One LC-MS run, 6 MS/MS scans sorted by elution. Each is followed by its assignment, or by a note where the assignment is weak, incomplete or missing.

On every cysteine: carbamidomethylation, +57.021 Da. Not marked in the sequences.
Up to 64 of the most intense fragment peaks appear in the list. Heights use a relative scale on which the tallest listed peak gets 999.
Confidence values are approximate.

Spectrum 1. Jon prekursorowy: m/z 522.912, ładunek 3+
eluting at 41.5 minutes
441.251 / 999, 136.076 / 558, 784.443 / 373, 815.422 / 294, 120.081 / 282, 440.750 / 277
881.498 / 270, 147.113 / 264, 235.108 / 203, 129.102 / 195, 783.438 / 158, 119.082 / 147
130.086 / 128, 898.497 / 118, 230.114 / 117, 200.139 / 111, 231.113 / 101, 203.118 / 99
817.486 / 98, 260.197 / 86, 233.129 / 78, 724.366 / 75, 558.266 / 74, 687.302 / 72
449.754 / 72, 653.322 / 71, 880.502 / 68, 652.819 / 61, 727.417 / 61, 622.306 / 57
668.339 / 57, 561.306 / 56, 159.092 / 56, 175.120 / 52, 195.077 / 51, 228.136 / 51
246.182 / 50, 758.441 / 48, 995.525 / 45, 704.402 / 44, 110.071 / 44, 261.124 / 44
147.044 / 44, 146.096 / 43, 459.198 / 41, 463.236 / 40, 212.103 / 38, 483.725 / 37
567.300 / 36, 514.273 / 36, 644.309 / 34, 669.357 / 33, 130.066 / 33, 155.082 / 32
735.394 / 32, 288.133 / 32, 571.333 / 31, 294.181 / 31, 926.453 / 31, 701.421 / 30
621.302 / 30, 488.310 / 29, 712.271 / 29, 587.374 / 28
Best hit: DFDGHSAIYWEVK
Confidence: 0.95
Modified residues: none
Chemical formula: C73H99N17O22
Explained intensity: 32%
Cleavages seen: 6 of 12
Observed mass: 1565.714 Da
Marked peaks: y1 at 147.113 | y2 at 246.182 | y4 at 561.306 | y5 at 724.366 | y8 at 995.525 | y11^2 at 652.819 | y1-H2O at 129.102 | y1-NH3 at 130.086 | y11-NH3^2 at 644.309 | b7-H2O at 712.271 | a2 at 235.108 | int IYW at 463.236 | immonium H at 110.071 | immonium F at 120.081 | immonium Y at 136.076 | immonium W at 159.092 | y11^2 M+1 at 653.322

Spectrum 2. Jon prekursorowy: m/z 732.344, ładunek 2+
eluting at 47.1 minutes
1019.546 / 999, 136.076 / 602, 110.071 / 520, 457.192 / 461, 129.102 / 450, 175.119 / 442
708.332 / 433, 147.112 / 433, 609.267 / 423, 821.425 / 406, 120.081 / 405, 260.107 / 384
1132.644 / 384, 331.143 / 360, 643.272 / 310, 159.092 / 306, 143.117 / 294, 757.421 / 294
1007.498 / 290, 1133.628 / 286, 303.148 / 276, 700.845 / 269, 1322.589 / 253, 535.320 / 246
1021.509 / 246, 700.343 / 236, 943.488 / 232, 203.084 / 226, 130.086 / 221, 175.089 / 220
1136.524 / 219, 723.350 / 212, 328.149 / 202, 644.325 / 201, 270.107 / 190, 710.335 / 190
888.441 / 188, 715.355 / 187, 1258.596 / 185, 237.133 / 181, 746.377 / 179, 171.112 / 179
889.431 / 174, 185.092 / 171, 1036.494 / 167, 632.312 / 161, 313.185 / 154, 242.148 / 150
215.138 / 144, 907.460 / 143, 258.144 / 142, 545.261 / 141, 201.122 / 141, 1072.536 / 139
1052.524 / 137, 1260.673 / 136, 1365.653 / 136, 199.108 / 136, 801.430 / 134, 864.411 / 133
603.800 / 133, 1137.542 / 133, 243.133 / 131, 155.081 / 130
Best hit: unknown
Observed mass: 1462.673 Da

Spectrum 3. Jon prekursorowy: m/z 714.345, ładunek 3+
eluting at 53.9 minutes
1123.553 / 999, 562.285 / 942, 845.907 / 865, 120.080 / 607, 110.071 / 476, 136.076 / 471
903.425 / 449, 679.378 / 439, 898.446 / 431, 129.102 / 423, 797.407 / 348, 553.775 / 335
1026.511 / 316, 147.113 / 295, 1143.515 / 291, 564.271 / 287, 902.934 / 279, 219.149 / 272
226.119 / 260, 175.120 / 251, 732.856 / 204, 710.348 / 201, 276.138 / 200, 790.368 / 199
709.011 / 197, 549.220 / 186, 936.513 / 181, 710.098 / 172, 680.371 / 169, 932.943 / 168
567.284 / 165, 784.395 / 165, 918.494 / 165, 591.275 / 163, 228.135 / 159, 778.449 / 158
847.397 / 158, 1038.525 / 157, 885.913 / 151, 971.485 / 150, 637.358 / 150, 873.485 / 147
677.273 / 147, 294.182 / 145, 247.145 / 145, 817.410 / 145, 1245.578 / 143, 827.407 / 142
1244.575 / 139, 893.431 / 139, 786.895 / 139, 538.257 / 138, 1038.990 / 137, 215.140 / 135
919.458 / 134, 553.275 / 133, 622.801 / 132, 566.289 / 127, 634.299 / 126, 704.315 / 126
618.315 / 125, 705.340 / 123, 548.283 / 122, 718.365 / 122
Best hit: ASCMVQIEVPQTCSYIVR
Confidence: 0.99
Modified residues: only the fixed ones
Chemical formula: C90H149N25O29S3
Explained intensity: 31%
Cleavages seen: 9 of 17
Observed mass: 2140.013 Da
Marked peaks: y1 at 175.120 | y5 at 637.358 | y6 at 797.407 | y7 at 898.446 | y8 at 1026.511 | y9 at 1123.553 | y9^2 at 562.285 | b5 at 549.220 | b6 at 677.273 | b7 at 790.368 | y9-H2O^2 at 553.275 | y9-NH3^2 at 553.775 | immonium Y at 136.076

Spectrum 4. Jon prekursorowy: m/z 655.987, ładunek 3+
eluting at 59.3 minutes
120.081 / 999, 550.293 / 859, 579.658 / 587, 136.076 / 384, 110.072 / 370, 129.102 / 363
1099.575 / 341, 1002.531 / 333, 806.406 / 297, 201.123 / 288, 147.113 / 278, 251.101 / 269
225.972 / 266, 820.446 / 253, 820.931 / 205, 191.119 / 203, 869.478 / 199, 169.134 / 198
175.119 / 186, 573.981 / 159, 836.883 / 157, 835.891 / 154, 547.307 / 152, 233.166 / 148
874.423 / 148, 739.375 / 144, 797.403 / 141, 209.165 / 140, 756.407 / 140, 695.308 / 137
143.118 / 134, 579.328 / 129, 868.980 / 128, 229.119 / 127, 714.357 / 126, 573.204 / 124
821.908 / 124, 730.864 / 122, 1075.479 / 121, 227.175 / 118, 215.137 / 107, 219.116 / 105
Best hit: no peptide assigned
Observed mass: 1964.939 Da

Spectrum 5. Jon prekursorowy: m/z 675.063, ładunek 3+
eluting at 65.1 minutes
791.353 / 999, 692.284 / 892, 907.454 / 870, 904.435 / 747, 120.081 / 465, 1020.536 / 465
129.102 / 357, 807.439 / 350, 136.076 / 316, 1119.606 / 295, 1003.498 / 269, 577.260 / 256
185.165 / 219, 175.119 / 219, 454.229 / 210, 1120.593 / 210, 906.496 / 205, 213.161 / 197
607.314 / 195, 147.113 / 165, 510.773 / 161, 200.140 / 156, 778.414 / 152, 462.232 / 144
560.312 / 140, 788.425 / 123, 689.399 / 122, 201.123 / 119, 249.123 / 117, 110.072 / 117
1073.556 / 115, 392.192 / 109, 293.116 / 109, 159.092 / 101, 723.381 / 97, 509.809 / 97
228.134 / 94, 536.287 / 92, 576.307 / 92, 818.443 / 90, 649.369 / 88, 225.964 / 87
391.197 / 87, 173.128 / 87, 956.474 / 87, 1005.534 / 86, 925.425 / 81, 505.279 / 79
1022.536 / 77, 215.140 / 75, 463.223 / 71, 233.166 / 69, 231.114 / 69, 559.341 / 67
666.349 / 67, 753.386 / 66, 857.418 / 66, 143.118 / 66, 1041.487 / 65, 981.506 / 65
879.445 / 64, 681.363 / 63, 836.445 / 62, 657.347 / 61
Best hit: LKPQHISTLVVSLADFVR
Confidence: 0.75
Observed mass: 2022.167 Da
Marked peaks: y1 at 175.119 | y4 at 536.287 | y5 at 607.314 | y7 at 807.439 | y8 at 906.496 | b9^2 at 509.809 | b10^2 at 559.341 | immonium H at 110.072 | immonium F at 120.081
Probable co-eluting peptide: SPHTLLEEIVLVDDASER, 3+, precursor 675.01. Ions: y3 at 391.197 | y4 at 462.232 | y5 at 577.260 | b6 at 649.369 | y6 at 692.284 | b7 at 778.414 | y7 at 791.353 | y8 at 904.435 | b8 at 907.454 | b9 at 1020.536 | b10 at 1119.606

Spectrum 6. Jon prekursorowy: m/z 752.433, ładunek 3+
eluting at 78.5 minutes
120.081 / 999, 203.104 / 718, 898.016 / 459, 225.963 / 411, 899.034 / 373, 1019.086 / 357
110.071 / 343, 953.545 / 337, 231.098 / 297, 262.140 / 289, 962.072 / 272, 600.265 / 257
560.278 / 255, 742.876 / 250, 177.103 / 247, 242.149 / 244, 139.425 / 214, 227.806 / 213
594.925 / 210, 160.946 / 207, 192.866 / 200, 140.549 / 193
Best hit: unknown
Observed mass: 2254.277 Da

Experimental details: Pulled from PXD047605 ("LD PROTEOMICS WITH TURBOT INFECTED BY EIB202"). Derived from Scophthalmus maximus. Conditions of this sample: material: liver lipid droplets; time: 48 hours post-injection; treatment: PBS injection (control). The sample was digested using trypsin. Instrument = Q Exactive HF; fragmentation = HCD.